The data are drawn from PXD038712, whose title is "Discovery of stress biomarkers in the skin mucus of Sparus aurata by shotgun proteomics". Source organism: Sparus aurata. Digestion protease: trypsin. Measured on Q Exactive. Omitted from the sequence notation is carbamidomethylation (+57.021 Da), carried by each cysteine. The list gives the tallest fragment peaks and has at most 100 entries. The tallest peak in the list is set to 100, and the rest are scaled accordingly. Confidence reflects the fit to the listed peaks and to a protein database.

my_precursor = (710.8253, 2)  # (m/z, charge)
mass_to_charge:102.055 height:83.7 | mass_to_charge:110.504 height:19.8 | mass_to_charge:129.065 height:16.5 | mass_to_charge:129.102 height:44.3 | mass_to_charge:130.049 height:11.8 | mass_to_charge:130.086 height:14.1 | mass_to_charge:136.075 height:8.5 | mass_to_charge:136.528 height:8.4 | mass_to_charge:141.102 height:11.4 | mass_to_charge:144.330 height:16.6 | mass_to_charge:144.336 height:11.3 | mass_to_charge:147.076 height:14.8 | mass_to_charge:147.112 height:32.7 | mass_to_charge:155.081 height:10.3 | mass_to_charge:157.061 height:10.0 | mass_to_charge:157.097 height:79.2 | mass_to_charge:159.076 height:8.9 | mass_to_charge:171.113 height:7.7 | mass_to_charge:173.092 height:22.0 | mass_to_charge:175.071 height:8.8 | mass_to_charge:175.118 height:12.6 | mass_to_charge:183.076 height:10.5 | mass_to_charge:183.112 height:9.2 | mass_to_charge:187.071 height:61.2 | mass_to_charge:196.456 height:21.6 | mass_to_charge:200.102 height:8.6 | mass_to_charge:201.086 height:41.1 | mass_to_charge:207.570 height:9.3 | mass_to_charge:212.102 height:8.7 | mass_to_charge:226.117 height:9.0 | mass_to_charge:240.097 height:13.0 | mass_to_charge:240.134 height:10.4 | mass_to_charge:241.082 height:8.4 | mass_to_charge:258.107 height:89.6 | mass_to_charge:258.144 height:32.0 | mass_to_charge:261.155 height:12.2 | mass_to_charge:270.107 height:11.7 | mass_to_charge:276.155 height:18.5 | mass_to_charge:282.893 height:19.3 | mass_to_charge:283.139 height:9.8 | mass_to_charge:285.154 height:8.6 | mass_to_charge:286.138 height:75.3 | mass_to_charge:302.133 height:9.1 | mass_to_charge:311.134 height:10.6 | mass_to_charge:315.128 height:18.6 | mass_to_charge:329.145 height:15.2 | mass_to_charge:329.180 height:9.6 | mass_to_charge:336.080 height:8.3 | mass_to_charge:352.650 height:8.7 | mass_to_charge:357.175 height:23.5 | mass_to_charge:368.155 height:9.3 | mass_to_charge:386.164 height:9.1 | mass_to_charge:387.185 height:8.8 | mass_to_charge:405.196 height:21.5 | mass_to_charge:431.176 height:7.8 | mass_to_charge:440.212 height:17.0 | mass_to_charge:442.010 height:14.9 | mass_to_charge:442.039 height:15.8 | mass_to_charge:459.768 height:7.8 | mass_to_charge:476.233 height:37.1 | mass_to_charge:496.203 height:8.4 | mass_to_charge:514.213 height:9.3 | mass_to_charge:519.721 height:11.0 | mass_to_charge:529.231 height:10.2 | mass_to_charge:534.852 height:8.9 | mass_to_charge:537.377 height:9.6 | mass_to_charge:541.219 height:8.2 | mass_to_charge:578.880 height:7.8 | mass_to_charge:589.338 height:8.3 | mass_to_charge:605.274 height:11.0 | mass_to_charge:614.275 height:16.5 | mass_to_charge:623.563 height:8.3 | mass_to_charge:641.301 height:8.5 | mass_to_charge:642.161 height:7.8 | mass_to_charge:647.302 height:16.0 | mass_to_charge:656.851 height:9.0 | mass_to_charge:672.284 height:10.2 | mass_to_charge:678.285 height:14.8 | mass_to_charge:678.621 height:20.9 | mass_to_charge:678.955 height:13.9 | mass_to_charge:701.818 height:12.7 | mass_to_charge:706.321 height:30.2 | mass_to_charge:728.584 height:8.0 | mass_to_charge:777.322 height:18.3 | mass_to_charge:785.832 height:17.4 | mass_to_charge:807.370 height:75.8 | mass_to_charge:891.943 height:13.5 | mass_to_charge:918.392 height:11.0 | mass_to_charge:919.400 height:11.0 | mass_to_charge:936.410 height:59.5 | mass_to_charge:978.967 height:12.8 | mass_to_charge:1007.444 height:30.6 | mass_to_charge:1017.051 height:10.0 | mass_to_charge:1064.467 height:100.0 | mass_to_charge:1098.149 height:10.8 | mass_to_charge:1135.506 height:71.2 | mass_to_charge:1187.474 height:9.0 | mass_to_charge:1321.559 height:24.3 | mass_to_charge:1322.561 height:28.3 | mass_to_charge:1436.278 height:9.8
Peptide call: VGEAGAETTEAEEK
How sure: firm, 99%
Modifications: none | Calculated monoisotopic mass: 1419.6365 Da | Error: -0.3 ppm | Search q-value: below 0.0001 | Taxon: Sparus aurata | Measured neutral mass: 1419.636 Da
Assignments:
| m/z | ion |
|---|---|
| 102.055 | immonium E |
| 129.065 | AG internal |
| 129.102 | a2 |
| 130.086 | y1-NH3 |
| 147.112 | y1 |
| 157.097 | b2 |
| 159.076 | GE-CO internal |
| 173.092 | EA-CO internal |
| 183.076 | EA-H2O internal |
| 187.071 | GE internal |
| 200.102 | AGA internal |
| 201.086 | EA internal |
| 240.097 | GEA-H2O internal |
| 258.107 | GEA internal |
| 258.144 | a3 |
| 276.155 | y2 |
| 286.138 | b3 |
| 302.133 | AET internal |
| 315.128 | GEAG internal |
| 329.145 | EAGA internal |
| 329.180 | a4 |
| 357.175 | b4 |
| 387.185 | y3-H2O |
| 405.196 | y3 |
| 431.176 | TEAE internal |
| 476.233 | y4 |
| 605.274 | y5 |
| 614.275 | b7 |
| 701.818 | p-H2O++ |
| 706.321 | y6 |
| 807.370 | y7 |
| 918.392 | y8-H2O |
| 919.400 | y8-H2O iso1 |
| 936.410 | y8 |
| 1007.444 | y9 |
| 1064.467 | y10 |
| 1135.506 | y11 |
| 1321.559 | y13 |
| 1322.561 | y13 iso1 |